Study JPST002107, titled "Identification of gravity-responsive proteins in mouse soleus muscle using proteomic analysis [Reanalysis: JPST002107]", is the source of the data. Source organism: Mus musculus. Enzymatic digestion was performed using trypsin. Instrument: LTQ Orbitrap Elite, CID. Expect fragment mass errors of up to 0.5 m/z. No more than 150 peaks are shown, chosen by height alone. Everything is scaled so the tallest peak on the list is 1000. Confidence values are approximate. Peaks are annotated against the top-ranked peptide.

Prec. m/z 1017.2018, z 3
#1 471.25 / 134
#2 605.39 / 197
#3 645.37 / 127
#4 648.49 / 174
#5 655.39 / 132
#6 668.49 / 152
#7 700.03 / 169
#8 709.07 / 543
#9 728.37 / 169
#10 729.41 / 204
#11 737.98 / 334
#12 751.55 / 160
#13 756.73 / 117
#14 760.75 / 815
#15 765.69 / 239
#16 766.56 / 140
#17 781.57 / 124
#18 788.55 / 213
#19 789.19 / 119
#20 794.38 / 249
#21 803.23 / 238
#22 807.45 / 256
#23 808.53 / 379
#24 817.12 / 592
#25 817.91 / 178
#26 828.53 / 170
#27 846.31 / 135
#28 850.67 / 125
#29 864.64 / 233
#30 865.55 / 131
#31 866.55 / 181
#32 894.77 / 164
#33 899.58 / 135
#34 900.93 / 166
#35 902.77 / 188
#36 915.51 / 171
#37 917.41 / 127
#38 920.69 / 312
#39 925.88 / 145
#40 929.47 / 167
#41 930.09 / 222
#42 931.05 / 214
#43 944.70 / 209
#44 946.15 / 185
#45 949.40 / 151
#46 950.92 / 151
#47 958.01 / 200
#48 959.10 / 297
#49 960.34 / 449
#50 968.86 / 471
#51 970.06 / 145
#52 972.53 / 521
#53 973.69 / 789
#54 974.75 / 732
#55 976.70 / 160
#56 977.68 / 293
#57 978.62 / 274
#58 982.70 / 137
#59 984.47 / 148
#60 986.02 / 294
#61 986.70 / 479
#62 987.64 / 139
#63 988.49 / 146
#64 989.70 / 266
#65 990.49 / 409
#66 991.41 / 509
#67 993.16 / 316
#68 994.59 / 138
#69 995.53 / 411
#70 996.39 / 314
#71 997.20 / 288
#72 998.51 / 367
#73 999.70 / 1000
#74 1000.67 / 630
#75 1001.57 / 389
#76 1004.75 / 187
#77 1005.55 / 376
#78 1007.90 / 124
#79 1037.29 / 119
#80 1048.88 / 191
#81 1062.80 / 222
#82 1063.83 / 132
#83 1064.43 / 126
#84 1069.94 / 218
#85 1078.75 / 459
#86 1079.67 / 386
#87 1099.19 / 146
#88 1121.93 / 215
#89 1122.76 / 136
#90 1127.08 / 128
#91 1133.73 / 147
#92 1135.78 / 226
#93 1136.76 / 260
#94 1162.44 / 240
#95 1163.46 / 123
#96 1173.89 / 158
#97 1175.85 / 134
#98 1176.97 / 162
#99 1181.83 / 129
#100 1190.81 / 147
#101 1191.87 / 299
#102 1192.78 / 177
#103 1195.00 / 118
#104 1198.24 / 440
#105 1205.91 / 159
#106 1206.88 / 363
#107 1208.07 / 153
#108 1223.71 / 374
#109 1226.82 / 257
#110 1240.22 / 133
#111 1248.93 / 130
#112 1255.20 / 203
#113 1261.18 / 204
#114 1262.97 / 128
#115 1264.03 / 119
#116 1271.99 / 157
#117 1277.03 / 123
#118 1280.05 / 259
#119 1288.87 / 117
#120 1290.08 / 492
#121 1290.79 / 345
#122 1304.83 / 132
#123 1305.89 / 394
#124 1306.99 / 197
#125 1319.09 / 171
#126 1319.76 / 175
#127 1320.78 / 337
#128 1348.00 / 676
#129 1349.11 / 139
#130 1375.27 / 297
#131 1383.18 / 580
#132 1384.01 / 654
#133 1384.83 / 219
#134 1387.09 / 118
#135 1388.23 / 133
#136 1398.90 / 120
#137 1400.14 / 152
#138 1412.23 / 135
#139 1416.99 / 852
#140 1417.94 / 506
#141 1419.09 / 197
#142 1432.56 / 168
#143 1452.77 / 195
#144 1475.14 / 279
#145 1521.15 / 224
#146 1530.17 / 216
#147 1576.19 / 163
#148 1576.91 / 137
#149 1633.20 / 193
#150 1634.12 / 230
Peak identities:
605.39  y5
709.07  y14++
765.69  y15++
807.45  y7
894.77  b18++
920.69  y8
930.09  b19++
968.86  b29+++
986.70  b20++
1005.55  y19++
1069.94  y21++
1078.75  y10
1079.67  y10 13C
1162.44  y23++
1191.87  y11
1192.78  y11 13C
1280.05  b26++
1290.08  y26++
1290.79  b13
1319.76  y13
1383.18  y28++
1384.01  b28++
1416.99  y14
1417.94  y14 13C
1432.56  y29++
Possible identities:
  K[Carboxymethyl]VADALANAAGHLDDLPGALSALSDLHAHK (confidence 60%)
Neutral mass: 3048.584 Da